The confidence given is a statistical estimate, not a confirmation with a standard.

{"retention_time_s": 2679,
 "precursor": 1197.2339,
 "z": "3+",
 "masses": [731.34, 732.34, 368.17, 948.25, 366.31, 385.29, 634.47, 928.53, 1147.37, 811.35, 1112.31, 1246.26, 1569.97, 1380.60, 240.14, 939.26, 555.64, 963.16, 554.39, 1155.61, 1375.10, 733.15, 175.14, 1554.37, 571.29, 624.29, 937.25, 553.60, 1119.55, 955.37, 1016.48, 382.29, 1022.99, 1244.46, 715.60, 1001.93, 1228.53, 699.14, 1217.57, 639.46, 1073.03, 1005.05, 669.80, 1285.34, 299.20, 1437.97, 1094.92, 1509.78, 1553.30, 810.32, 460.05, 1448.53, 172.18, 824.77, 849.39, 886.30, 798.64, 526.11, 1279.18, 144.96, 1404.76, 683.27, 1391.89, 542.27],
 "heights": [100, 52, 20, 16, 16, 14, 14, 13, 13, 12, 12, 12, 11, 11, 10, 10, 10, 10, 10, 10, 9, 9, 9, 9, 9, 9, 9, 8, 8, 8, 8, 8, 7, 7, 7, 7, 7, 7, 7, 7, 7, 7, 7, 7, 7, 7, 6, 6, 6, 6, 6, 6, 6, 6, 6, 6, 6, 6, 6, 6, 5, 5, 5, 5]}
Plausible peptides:
- QQQWQQQQQGVLSQPTQSQASTS(+79.97)PVPPPQHR	60%
- QQQWQQQQQGVLSQPTQSQAST(+79.97)SPVPPPQHR	5%
- QQQWQQQQQGVLSQPTQSQAS(+79.97)TSPVPPPQHR	5%
- QQQWQQQQQGVLSQPTQS(+79.97)QASTSPVPPPQHR	5%
- none of these	25%
Same sequence; the site is what is uncertain.
Peak annotations (best match): 731.34 y6+ | 732.34 y6+ isotope | 368.17 b3-NH3+ | 948.25 y17++ | 366.31 y6++ | 385.29 b3+ | 634.47 y5+ | 1112.31 y20++ | 1380.60 b24++ | 240.14 b2-NH3+ | 963.16 y18-H3PO4++ | 554.39 b4-NH3+ | 175.14 y1+ | 1554.37 y28-H3PO4++ | 571.29 b4+ | 955.37 b7+ | 810.32 b6-NH3+

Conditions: The material is from Xenopus laevis. Recorded for this sample: material: egg extract; extract: biotinylated H3.3 N-terminal tail peptide pull-down, streptavidin beads. Proteins were cut into peptides with trypsin. The fragmentation method was HCD, and the measurements were made on Orbitrap Fusion. Low-resolution MS/MS; allow 0.5 m/z on fragment masses.